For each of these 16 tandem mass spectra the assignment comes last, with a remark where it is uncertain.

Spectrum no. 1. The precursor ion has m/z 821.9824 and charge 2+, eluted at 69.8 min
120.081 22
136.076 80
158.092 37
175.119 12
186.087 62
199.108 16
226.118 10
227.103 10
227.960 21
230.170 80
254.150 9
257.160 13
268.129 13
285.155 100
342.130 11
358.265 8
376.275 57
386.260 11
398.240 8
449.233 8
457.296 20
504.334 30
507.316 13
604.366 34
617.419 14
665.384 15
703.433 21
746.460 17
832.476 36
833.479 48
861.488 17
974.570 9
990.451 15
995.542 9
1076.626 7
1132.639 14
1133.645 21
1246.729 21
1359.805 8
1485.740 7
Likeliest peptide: NAVILGTIDEIQK[+229.1629]
Reliability: 0.99
Calculated mass: 1641.9504 Da | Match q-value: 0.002
What each peak is: 158.092 -> a2, 186.087 -> b2, 230.170 -> cleaved tag, 257.160 -> a3, 268.129 -> b3-NH3, 285.155 -> b3, 358.265 -> y1-H2O, 376.275 -> y1, 398.240 -> b4, 504.334 -> y2, 617.419 -> y3, 746.460 -> y4, 861.488 -> y5, 974.570 -> y6, 1132.639 -> y8

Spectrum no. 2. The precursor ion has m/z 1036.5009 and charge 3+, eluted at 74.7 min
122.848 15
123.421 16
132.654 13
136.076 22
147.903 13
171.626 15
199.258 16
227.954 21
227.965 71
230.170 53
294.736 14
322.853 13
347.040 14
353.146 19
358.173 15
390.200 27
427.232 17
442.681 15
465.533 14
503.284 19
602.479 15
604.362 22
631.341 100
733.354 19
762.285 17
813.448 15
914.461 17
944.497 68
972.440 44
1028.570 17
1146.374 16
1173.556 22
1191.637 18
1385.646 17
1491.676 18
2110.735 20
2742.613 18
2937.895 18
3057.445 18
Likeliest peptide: [+229.1629]-C[+57.0215]IQPGEC[+57.0215]VC[+57.0215]PPPYFLDPQDNNK[+229.1629] selected as M+1
Reliability: 0.90
Calculated mass: 3105.4764 Da | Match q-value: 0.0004
What each peak is: 136.076 -> immonium Y, 230.170 -> cleaved tag, 358.173 -> int(PPY), 390.200 -> b1, 503.284 -> b2, 604.362 -> y3, 631.341 -> b3, 733.354 -> y10-NH3(2+), 914.461 -> b6, 944.497 -> y6, 1173.556 -> b8

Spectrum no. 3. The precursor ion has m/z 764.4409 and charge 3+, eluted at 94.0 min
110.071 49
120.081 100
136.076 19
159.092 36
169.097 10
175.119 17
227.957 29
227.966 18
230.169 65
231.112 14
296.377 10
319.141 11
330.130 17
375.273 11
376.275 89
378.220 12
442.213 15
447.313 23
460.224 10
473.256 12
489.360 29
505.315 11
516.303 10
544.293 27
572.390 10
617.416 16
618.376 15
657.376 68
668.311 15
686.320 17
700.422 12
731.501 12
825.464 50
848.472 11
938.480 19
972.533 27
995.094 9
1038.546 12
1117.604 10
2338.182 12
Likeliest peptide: [+229.1629]-QDALPAFISTAESLQIK[+229.1629] selected as M+1
Reliability: 0.99
Calculated mass: 2289.2986 Da | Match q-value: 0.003
What each peak is: 120.081 -> immonium F, 169.097 -> int(PA), 230.169 -> cleaved tag, 376.275 -> y1, 473.256 -> b2, 489.360 -> y2, 544.293 -> b3, 617.416 -> y3, 657.376 -> b4, 825.464 -> b6, 972.533 -> b7

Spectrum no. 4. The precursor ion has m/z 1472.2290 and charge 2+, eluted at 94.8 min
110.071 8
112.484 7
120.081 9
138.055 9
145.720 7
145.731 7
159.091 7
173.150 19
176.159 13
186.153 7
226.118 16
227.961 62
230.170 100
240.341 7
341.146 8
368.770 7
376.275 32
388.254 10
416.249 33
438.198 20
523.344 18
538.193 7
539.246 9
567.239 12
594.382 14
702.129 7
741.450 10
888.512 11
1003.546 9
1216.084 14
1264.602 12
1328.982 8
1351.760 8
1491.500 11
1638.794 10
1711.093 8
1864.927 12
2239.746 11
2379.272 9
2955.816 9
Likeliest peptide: [+229.1629]-WPPPQDEPQFQTEEDFFAFK[+229.1629] selected as M+2
Reliability: 0.85
Calculated mass: 2940.4376 Da | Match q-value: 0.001
What each peak is: 120.081 -> immonium F, 159.091 -> immonium W, 230.170 -> cleaved tag, 341.146 -> int(PQD), 376.275 -> y1, 388.254 -> a1, 416.249 -> b1, 438.198 -> int(PPQD), 523.344 -> y2, 567.239 -> int(PPQDE), 594.382 -> y3, 741.450 -> y4, 888.512 -> y5, 1003.546 -> y6

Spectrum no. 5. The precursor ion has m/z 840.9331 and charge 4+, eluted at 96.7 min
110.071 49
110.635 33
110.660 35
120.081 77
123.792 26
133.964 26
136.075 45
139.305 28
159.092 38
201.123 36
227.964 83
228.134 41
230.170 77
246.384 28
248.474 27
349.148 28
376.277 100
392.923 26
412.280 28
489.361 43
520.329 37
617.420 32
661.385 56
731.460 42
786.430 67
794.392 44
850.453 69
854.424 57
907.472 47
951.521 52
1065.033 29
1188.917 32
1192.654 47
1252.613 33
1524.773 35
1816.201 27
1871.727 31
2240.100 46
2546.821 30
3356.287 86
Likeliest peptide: [+229.1629]-GAFADFIIQHLQEGNEEEEELNQIK[+229.1629] selected as M+1
Reliability: 0.85
Calculated mass: 3358.7087 Da | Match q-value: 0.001
What each peak is: 110.071 -> immonium H, 120.081 -> immonium F, 230.170 -> cleaved tag, 376.277 -> y1, 489.361 -> y2, 617.420 -> y3, 731.460 -> y4, 850.453 -> b13(2+), 951.521 -> b7, 1065.033 -> b17(2+), 1192.654 -> b9, 2240.100 -> b18-H2O

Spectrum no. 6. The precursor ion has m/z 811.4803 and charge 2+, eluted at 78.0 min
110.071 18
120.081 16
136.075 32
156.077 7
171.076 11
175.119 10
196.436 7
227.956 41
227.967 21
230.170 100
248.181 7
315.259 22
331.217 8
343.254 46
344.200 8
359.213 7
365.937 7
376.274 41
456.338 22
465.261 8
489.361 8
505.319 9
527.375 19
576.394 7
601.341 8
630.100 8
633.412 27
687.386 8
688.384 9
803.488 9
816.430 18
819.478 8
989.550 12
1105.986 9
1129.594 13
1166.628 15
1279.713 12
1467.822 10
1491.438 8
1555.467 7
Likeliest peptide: [+229.1629]-IIAFEAN[+0.9840]GSLK[+229.1629]
Reliability: 0.98
Calculated mass: 1620.9493 Da | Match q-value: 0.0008
What each peak is: 120.081 -> immonium F, 230.170 -> cleaved tag, 315.259 -> a1, 343.254 -> b1, 376.274 -> y1, 456.338 -> b2, 489.361 -> y2, 527.375 -> b3, 576.394 -> y3, 633.412 -> y4, 803.488 -> b5, 819.478 -> y6, 989.550 -> b7, 1166.628 -> y9, 1279.713 -> y10

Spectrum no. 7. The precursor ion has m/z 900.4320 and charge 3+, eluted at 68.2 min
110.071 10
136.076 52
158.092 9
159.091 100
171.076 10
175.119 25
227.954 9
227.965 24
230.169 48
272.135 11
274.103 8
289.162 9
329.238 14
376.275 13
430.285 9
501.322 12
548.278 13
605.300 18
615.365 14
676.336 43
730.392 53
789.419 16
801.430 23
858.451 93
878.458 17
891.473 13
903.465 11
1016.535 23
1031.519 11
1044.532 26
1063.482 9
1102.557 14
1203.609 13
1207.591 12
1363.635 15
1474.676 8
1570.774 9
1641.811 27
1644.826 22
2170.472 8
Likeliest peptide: [+229.1629]-VTANDAGWYQC[+57.0215]TAQNIAGSTANR selected as M+1
Reliability: 0.98
Calculated mass: 2697.2768 Da | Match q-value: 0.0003
What each peak is: 136.076 -> immonium Y, 158.092 -> y1-NH3, 159.091 -> immonium W, 175.119 -> y1, 230.169 -> cleaved tag, 272.135 -> y2-NH3, 289.162 -> y2, 329.238 -> b1, 430.285 -> b2, 501.322 -> b3, 548.278 -> y5, 605.300 -> y6, 615.365 -> b4, 676.336 -> y7, 730.392 -> b5, 789.419 -> y8, 801.430 -> b6, 858.451 -> b7, 903.465 -> y9, 1016.535 -> a8, 1031.519 -> y10, 1044.532 -> b8, 1102.557 -> y11, 1203.609 -> y12, 1207.591 -> b9, 1363.635 -> y13, 1474.676 -> y14-NH3

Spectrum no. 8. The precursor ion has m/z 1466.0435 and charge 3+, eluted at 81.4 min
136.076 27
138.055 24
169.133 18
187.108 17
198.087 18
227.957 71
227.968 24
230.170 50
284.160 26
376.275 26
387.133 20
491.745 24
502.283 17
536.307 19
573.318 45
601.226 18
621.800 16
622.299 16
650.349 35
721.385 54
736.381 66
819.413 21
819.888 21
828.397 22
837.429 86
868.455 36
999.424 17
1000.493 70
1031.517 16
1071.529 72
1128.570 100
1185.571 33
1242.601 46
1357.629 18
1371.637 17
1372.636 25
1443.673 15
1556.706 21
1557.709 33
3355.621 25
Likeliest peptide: [+229.1629]-ASNAYTYANGEANVSIQSVVPVSPEC[+57.0215]VDNPYFANC[+57.0215]K[+229.1629] selected as M+2
Reliability: 0.95
Calculated mass: 4393.1037 Da | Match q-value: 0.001
What each peak is: 136.076 -> immonium Y, 187.108 -> int(VS), 230.170 -> cleaved tag, 284.160 -> int(PVS), 376.275 -> y1, 387.133 -> int(PEC[+57.0215]), 502.283 -> b3, 536.307 -> y2, 573.318 -> b4, 601.226 -> int(PEC[+57.0215]VD), 650.349 -> y3, 721.385 -> y4, 736.381 -> b5, 819.413 -> b6-H2O, 837.429 -> b6, 868.455 -> y5, 1000.493 -> b7, 1031.517 -> y6, 1071.529 -> b8, 1128.570 -> y7, 1185.571 -> b9, 1242.601 -> b10, 1357.629 -> y9, 1371.637 -> b11, 1372.636 -> b11 13C, 1556.706 -> b13, 1557.709 -> b13 13C

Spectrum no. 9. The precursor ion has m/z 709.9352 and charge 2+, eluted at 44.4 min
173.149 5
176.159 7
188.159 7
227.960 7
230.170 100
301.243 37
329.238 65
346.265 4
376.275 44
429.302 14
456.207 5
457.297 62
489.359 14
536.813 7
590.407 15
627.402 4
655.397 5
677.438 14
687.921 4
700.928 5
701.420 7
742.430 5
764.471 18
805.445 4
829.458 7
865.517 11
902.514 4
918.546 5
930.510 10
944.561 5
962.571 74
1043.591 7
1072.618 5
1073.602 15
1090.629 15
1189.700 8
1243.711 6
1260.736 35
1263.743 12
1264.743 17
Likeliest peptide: [+229.1629]-VQPTSSTIK[+229.1629]
Reliability: 0.99
Calculated mass: 1417.8546 Da | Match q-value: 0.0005
What each peak is: 230.170 -> cleaved tag, 301.243 -> a1, 329.238 -> b1, 376.275 -> y1, 429.302 -> a2, 457.297 -> b2, 489.359 -> y2, 536.813 -> y8-H2O(2+), 590.407 -> y3, 627.402 -> a4, 655.397 -> b4, 677.438 -> y4, 700.928 -> prec-H2O(2+), 701.420 -> prec-NH3(2+), 742.430 -> b5, 764.471 -> y5, 829.458 -> b6, 865.517 -> y6, 902.514 -> a7, 930.510 -> b7, 944.561 -> y7-H2O, 962.571 -> y7, 1043.591 -> b8, 1072.618 -> y8-H2O, 1073.602 -> y8-NH3, 1090.629 -> y8

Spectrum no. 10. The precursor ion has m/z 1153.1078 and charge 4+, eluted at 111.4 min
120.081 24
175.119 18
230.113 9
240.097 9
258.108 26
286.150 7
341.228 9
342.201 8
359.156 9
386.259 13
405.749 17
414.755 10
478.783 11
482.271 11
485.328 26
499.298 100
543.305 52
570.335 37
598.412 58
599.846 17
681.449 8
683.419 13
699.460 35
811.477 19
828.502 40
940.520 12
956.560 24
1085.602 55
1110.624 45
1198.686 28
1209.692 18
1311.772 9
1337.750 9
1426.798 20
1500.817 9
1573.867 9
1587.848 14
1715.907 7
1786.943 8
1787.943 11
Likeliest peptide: [+229.1629]-GVVITEQELLDFISQDTSFQTQLAQSYQVGLEQLAPVQR selected as M+1
Reliability: 0.95
Calculated mass: 4607.3962 Da | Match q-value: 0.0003
What each peak is: 120.081 -> immonium F, 175.119 -> y1, 230.113 -> int(QT), 240.097 -> int(EQ-H2O), 258.108 -> int(EQ), 286.150 -> y2-NH3, 342.201 -> int(LLD), 359.156 -> int(TEQ), 386.259 -> b2, 482.271 -> y4-NH3, 485.328 -> b3, 499.298 -> y4, 570.335 -> y5, 598.412 -> b4, 681.449 -> b5-H2O, 683.419 -> y6, 699.460 -> b5, 811.477 -> y7, 828.502 -> b6, 940.520 -> y8, 956.560 -> b7, 1085.602 -> b8, 1110.624 -> y10, 1198.686 -> b9, 1209.692 -> y11, 1311.772 -> b10, 1337.750 -> y12, 1426.798 -> b11, 1500.817 -> y13, 1573.867 -> b12, 1587.848 -> y14, 1715.907 -> y15, 1786.943 -> y16, 1787.943 -> y16 13C

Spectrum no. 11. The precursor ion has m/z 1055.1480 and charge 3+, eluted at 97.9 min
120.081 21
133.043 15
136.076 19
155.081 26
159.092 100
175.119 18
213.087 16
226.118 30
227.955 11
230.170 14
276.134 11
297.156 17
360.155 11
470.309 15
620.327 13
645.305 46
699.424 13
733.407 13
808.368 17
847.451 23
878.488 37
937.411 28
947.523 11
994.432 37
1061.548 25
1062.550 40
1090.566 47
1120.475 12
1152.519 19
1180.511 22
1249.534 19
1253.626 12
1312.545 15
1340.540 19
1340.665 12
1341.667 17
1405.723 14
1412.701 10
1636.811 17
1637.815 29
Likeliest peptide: [+229.1629]-EGNDYEGWC[+57.0215]WPGAASYPDFFNPVVR selected as M+1
Reliability: 0.99
Calculated mass: 3161.4181 Da | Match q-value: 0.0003
What each peak is: 120.081 -> immonium F, 133.043 -> immonium C(cam), 136.076 -> immonium Y, 155.081 -> int(PG), 159.092 -> immonium W, 175.119 -> y1, 213.087 -> int(PD), 226.118 -> int(PGA), 230.170 -> cleaved tag, 297.156 -> int(PGAA), 360.155 -> int(PDF), 470.309 -> y4, 645.305 -> b4, 808.368 -> b5, 878.488 -> y7, 937.411 -> b6, 994.432 -> b7, 1090.566 -> y9, 1152.519 -> a8, 1180.511 -> b8, 1253.626 -> y10, 1312.545 -> a9, 1340.540 -> b9, 1340.665 -> y11, 1341.667 -> y11 13C, 1636.811 -> y15, 1637.815 -> y15 13C

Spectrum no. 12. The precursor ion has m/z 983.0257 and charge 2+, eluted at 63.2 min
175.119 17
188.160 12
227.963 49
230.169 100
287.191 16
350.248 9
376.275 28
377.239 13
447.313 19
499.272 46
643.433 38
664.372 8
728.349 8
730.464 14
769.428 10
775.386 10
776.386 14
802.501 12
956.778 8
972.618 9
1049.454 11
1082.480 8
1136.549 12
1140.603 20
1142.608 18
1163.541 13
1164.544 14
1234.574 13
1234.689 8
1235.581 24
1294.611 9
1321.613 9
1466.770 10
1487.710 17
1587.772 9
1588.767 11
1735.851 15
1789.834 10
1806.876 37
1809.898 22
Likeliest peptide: [+229.1629]-GPDFEGC[+57.0215]GLASPVAK[+229.1629] selected as M+2
Reliability: 0.99
Calculated mass: 1962.0286 Da | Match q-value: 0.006
What each peak is: 230.169 -> cleaved tag, 287.191 -> b1, 376.275 -> y1, 447.313 -> y2, 499.272 -> b3, 643.433 -> y4, 730.464 -> y5, 775.386 -> b5, 776.386 -> b5 13C, 1049.454 -> b8, 1587.772 -> b14, 1588.767 -> b14 13C

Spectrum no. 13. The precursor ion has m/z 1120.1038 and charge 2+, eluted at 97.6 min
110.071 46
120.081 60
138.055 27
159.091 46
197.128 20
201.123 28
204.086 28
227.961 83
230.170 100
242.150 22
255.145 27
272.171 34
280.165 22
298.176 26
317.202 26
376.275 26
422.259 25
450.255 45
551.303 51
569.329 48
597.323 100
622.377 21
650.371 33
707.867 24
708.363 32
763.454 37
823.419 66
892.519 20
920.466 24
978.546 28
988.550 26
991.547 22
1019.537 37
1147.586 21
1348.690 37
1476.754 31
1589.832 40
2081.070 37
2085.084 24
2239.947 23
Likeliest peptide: [+229.1629]-SFSVLQSAAMPFMGVALPR selected as M+1
Reliability: 0.90
Calculated mass: 2237.1904 Da | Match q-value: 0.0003
What each peak is: 120.081 -> immonium F, 230.170 -> cleaved tag, 255.145 -> y2-NH3, 272.171 -> y2, 317.202 -> b1, 551.303 -> b3, 622.377 -> a4, 650.371 -> b4, 763.454 -> b5, 978.546 -> b7

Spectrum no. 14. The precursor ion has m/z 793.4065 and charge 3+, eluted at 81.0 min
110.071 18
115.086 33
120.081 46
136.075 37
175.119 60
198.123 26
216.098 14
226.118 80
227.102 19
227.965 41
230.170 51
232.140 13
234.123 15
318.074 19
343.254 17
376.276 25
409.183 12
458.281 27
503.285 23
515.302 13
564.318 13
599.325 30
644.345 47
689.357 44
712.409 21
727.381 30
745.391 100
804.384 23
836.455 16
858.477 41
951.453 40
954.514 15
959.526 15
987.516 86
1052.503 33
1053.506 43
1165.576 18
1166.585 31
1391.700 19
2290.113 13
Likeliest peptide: [+229.1629]-LDGETLEPQITFDLSEQGR selected as M+1
Reliability: 0.90
Next best: [+229.1629]-LDGETLEPQ[+0.9840]ITFDLSEQGR (0.05)
Calculated mass: 2376.2012 Da | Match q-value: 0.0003
What each peak is for the leading candidate: 120.081 -> immonium F, 175.119 -> y1, 198.123 -> int(PQ-CO), 226.118 -> int(PQ), 227.102 -> int(EP), 230.170 -> cleaved tag, 232.140 -> y2, 343.254 -> b1, 458.281 -> b2, 515.302 -> b3, 644.345 -> b4, 689.357 -> y6, 727.381 -> b5-H2O, 745.391 -> b5, 804.384 -> y7, 858.477 -> b6, 951.453 -> y8, 959.526 -> a7, 987.516 -> b7, 1052.503 -> y9, 1053.506 -> y9 13C, 1165.576 -> y10, 1166.585 -> y10 13C

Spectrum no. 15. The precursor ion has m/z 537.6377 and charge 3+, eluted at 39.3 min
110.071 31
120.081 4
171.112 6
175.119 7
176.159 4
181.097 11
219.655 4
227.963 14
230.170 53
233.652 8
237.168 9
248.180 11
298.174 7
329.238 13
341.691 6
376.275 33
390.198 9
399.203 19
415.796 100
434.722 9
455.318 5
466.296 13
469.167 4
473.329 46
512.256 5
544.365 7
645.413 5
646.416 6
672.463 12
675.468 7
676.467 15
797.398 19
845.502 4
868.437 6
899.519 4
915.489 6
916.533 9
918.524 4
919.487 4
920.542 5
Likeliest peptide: [+229.1629]-VHESDAPTAPK[+229.1629] selected as M+1
Reliability: 0.99
Calculated mass: 1608.8877 Da | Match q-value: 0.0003
What each peak is: 110.071 -> immonium H, 230.170 -> cleaved tag, 233.652 -> b2(2+), 237.168 -> y2(2+), 298.174 -> b3(2+), 329.238 -> b1, 341.691 -> b4(2+), 376.275 -> y1, 390.198 -> b5-H2O(2+), 399.203 -> b5(2+), 434.722 -> b6(2+), 455.318 -> y2-H2O, 466.296 -> b2, 469.167 -> int(HESD), 473.329 -> y2, 544.365 -> y3, 645.413 -> y4, 646.416 -> y4 13C, 797.398 -> b5, 868.437 -> b6

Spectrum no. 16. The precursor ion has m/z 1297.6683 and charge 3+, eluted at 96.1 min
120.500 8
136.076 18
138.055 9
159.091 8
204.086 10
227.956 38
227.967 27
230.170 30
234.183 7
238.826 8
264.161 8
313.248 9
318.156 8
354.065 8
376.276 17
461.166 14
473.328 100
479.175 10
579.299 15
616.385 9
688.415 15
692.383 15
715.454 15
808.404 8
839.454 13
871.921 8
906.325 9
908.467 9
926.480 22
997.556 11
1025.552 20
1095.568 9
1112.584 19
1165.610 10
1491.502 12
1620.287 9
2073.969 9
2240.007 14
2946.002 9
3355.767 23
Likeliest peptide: [+229.1629]-YGEIFSVSANGNYNNNQALEYGLQANIEIPK[+229.1629] selected as M+2
Reliability: 0.80
What each peak is: 136.076 -> immonium Y, 230.170 -> cleaved tag, 376.276 -> y1, 473.328 -> y2, 579.299 -> b3, 692.383 -> b4, 715.454 -> y4, 839.454 -> b5, 908.467 -> b6-H2O, 926.480 -> b6, 997.556 -> a7, 1025.552 -> b7, 1112.584 -> b8, 1165.610 -> b9-H2O

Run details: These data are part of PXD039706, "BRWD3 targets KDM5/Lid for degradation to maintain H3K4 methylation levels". Species sampled: Drosophila melanogaster. Digestion of the proteins employed trypsin. The spectra come from Orbitrap Fusion, and fragmentation was by HCD.